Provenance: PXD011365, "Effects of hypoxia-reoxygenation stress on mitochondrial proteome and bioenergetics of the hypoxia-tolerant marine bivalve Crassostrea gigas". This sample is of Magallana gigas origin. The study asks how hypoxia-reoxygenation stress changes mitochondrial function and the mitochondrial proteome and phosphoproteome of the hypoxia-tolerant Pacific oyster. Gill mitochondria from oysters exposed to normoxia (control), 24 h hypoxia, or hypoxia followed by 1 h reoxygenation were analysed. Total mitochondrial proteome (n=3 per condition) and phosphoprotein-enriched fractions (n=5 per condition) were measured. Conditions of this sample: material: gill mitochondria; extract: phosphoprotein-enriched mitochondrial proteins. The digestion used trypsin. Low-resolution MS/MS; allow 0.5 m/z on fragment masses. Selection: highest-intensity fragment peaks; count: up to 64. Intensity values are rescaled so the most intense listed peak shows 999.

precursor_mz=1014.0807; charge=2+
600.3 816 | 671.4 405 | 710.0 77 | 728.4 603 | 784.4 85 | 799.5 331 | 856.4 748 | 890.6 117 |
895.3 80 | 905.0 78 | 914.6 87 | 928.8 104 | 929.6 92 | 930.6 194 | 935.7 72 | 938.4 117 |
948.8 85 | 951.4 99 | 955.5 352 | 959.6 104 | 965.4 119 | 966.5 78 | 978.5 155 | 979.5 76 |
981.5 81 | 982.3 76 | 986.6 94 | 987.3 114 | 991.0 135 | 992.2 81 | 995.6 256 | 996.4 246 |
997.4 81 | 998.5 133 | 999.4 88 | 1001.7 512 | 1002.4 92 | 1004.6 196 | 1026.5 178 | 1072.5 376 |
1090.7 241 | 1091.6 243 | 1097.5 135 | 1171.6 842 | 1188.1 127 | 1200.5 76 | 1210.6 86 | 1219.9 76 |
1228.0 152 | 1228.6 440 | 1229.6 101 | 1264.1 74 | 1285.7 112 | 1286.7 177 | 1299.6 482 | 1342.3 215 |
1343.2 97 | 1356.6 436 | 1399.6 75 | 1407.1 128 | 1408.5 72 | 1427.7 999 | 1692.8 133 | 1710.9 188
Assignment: LVQIEYALAAVGAGAPSVGIK
Probability: 99%
Modifications: none | Intensity explained: 62% | Cleavages seen: 9 of 20 | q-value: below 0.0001
Explained peaks: 1427.7 [b15+] | 1171.6 [b11+] | 600.3 [y6+] | 856.4 [y10+] | 728.4 [y8+] | 1001.7 [b9+] | 1299.6 [b13+] | 1228.6 [b12+] | 1356.6 [b14+] | 671.4 [y7+] | 1072.5 [b10+] | 955.5 [y11+] | 799.5 [y9+] | 930.6 [b8+] | 1710.9 [b18+] | 1026.5 [y12+] | 1097.5 [y13+] | 1692.8 [b18-H2O+] | 1229.6 [b12+ M+1] | 1210.6 [y14+ or b12-H2O+]